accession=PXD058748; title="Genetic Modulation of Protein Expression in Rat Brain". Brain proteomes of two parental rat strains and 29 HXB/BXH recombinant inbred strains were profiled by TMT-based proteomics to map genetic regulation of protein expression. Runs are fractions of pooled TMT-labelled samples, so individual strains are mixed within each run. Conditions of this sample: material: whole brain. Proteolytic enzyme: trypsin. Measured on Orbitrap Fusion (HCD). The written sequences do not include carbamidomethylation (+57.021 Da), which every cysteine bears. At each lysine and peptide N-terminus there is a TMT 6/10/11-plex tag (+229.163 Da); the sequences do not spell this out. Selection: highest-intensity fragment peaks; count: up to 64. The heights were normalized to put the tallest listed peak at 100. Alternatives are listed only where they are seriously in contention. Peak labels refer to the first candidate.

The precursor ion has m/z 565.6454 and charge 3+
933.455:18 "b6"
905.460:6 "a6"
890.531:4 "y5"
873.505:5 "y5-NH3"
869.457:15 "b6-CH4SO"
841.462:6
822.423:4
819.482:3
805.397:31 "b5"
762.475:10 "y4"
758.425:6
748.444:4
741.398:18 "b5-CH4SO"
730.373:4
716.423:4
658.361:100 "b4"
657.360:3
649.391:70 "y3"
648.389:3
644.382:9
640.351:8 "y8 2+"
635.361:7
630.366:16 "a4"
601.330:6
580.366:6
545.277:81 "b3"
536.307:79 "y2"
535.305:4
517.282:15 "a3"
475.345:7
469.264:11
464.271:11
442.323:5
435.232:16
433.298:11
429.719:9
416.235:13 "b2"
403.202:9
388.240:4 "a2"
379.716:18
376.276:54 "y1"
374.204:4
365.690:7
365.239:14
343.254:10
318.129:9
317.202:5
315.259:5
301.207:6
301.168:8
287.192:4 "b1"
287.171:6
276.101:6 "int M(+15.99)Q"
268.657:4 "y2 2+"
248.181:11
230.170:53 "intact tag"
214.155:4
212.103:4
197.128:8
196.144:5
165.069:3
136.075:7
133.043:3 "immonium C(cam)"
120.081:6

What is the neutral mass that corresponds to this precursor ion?
1693.914 Da = 3 × (m/z − 1.00728).

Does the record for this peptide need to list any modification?
Affirmative: oxidation on M5.

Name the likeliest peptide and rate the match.
GEELM(+15.99)QILCK
Probability: 99%

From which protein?
CD34 antigen (Predicted) (Cd34, A0A0G2K983), residues 208 to 217.